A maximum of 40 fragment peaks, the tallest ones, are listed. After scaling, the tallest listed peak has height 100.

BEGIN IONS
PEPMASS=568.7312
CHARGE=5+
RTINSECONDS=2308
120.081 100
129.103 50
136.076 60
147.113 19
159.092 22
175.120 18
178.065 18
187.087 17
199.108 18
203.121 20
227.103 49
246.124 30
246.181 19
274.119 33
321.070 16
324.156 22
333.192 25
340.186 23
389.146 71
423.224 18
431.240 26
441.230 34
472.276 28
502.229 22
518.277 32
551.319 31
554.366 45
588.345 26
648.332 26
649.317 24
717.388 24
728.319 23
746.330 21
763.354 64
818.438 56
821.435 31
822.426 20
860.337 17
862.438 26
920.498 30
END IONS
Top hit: GKVVGLIQDLKPNTIMVLVNYIHFK 60%
Assigned peaks: {"120.08": "imm. F", "129.10": "y1-H2O", "136.08": "imm. Y", "147.11": "y1", "431.24": "y3", "554.37": "b6", "821.44": "y6", "920.50": "y7"}

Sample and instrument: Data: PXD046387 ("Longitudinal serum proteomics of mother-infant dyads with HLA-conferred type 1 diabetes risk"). The sample is from Homo sapiens. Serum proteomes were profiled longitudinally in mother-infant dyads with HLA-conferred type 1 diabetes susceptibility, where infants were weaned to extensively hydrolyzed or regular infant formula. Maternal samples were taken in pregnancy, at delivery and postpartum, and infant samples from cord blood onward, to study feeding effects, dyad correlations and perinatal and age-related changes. Recorded for this sample: material: serum; clinical group: HLA-conferred type 1 diabetes risk. Protease: trypsin. Acquisition details: instrument Q Exactive HF, fragmentation HCD.